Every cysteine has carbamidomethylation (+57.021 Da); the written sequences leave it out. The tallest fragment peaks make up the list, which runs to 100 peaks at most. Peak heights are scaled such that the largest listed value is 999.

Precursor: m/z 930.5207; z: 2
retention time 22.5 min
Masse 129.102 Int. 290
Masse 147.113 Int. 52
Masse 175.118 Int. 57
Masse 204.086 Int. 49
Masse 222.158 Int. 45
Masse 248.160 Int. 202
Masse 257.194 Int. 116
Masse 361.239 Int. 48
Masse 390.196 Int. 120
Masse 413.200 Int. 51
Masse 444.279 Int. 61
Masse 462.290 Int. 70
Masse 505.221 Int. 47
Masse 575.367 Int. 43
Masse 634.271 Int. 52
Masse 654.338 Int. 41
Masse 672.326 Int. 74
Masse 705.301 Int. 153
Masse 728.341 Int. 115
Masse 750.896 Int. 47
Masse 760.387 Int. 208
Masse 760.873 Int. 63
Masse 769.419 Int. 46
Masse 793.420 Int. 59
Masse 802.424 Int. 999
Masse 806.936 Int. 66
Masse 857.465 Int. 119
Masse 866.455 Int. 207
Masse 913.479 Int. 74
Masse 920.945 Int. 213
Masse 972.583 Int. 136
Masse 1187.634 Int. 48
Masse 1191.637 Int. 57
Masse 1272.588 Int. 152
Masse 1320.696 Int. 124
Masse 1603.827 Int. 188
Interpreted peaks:
y1: 147.113
y2: 248.160
y3: 361.239
y4: 462.290
y5: 575.367
y10: 1191.637
y11: 1320.696
y14: 1603.827
y14²⁺: 802.424
y15²⁺: 866.455
b2: 257.194
b14²⁺: 806.936
b15²⁺: 857.465
y1-H2O: 129.102
y4-H2O: 444.279
y14-H2O²⁺: 793.420
internal PSVE: 413.200
Sequence: KKPSVEEKTEEITITK
Confidence: firm
Chemical formula: C81H142N20O29; Calculated mass: 1859.0252 Da; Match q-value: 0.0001; Precursor neutral mass: 1859.027 Da; Order not shown by the fragments: P3-V5, E7-E11

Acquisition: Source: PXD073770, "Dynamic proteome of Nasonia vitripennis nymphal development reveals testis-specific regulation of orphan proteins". Organism of origin: Nasonia vitripennis. Protease: trypsin. Analysis was carried out on Q Exactive HF.